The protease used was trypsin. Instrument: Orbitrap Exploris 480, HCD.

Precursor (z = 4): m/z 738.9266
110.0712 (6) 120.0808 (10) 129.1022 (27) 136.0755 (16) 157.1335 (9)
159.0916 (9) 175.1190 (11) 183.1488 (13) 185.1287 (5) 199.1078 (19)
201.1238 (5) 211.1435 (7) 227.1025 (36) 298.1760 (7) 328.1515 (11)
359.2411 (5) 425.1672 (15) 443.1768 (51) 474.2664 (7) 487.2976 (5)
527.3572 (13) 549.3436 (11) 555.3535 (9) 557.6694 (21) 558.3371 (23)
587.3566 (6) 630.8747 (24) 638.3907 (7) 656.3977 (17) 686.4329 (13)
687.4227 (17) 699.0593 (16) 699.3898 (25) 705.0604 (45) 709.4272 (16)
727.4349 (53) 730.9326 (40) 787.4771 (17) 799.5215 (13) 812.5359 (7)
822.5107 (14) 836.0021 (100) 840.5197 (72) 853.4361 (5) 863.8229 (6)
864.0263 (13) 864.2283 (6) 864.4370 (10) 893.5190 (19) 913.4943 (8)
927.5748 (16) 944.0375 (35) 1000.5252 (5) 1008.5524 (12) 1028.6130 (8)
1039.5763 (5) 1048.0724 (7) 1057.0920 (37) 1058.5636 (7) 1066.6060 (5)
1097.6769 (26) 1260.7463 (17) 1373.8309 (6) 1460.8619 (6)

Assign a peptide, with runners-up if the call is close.
ALEKLTAIPETDPLSLYGLQLKAQLAR, 99%

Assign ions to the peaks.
[(136.0755, "immonium Y"), (157.1335, "a2"), (175.1190, "y1"), (183.1488, "internal IP-CO"), (185.1287, "b2"), (199.1078, "internal PE-CO"), (201.1238, "internal LS"), (211.1435, "internal IP"), (227.1025, "internal PE"), (298.1760, "internal PLS"), (328.1515, "internal PET"), (359.2411, "y3"), (443.1768, "internal PETD"), (487.2976, "y4"), (527.3572, "a5"), (549.3436, "y10^2+"), (555.3535, "b5"), (557.6694, "y15^3+"), (558.3371, "y5"), (630.8747, "y11^2+"), (638.3907, "b6-H2O"), (656.3977, "b6"), (686.4329, "y6"), (687.4227, "y12^2+"), (705.0604, "y19^3+"), (709.4272, "b7-H2O"), (727.4349, "b7"), (730.9326, "y13^2+"), (787.4771, "y14^2+"), (799.5215, "y7"), (822.5107, "b8-H2O"), (836.0021, "y15^2+"), (840.5197, "b8"), (893.5190, "y16^2+"), (927.5748, "y8"), (944.0375, "y17^2+"), (1008.5524, "y18^2+"), (1048.0724, "y19-H2O^2+"), (1057.0920, "y19^2+"), (1066.6060, "b10"), (1097.6769, "y10"), (1260.7463, "y11"), (1373.8309, "y12"), (1460.8619, "y13")]

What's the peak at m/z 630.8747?
m/z 630.8747: y11^2+, the last 11 residues (YGLQLKAQLAR), charge 2+.

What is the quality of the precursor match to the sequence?
+2.6 ppm, based on a calculated m/z of 738.9247.